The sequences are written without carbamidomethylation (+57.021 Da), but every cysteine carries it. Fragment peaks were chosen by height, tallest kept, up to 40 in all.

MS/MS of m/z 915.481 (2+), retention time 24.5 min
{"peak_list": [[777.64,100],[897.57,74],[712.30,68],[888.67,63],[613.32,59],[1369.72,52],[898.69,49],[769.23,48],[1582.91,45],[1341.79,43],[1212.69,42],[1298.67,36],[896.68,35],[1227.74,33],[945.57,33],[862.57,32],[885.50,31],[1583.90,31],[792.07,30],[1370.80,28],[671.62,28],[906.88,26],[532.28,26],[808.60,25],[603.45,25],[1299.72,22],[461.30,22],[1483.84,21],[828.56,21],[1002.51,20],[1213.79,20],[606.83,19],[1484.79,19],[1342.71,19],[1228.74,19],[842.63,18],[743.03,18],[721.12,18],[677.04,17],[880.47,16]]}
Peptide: FEIVEGNRGPQAANVTK, 99%
Mods: none
Calculated monoisotopic mass: 1828.9432 Da
Protein: Cold shock protein CspB (cspB, P32081)
Protein's organism: Bacillus subtilis
Peptide ends: one end was not made by the enzyme
Order not fixed by the main ion series: F1-E2, G6-R8, P10-Q11, T16-K17
Assignments:
461.30  y4
532.28  y5
603.45  y6
606.83  y12(2+)
671.62  y13(2+)
721.12  y14(2+)
777.64  y15(2+)
792.07  b15(2+)
828.56  y8
885.50  y9
945.57  b8
1002.51  b9
1212.69  y12
1213.79  y12 isotope
1227.74  b11
1228.74  b11 isotope
1298.67  b12
1299.72  b12 isotope
1341.79  y13
1342.71  y13 isotope
1369.72  b13
1370.80  b13 isotope
1483.84  b14
1484.79  b14 isotope
1582.91  b15
1583.90  b15 isotope

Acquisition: Species sampled: Bacillus subtilis subsp. subtilis str. 168. Sample conditions: strain: 168 trp+; material: cells (intracellular proteins); extract: Lys-C digest; method: LTQ Orbitrap Elite, CID. Method used for fragmentation: CID. Fragments were measured at unit resolution, so match them within 0.5 m/z.